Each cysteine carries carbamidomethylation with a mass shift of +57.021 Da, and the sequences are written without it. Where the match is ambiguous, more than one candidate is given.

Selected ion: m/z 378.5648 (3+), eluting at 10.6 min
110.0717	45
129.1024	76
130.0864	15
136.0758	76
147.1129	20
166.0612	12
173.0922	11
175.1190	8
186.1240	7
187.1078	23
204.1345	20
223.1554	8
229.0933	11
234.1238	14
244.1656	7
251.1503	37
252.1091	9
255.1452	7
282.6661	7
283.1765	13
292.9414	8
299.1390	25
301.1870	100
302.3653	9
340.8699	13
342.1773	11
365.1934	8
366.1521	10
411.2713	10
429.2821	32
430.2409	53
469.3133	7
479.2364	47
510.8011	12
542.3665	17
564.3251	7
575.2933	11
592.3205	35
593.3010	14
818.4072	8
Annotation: {"110.0717": "H immonium", "129.1024": "y1-18", "130.0864": "y1-17", "147.1129": "y1", "186.1240": "y2-18", "187.1078": "y2-17", "204.1345": "y2", "223.1554": "a2", "229.0933": "int NN", "251.1503": "b2", "252.1091": "int HN", "283.1765": "y3-18", "301.1870": "y3", "340.8699": "y9^3", "342.1773": "int NNL", "365.1934": "b3", "366.1521": "int HNN", "411.2713": "y4-18", "429.2821": "y4", "469.3133": "int NLIK", "479.2364": "b4", "510.8011": "y9^2", "542.3665": "y5", "564.3251": "a5", "575.2933": "b5-17", "592.3205": "b5"}
Ranked matches:
  LHNNLIKPGK (confidence 99%)
Modified residues: none
Molecular formula: C51H88N16O13
Calculated mass: 1132.6717 Da
Matched intensity: 70%
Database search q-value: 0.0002
Organism: Legionella pneumophila
Precursor neutral mass: 1132.673 Da
Cleavage: one end was not made by the enzyme

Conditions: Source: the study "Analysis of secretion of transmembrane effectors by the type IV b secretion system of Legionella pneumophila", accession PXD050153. Sampled organism(s): Legionella pneumophila. Digestion of the proteins employed trypsin. Instrument: Q Exactive (fragmentation by HCD).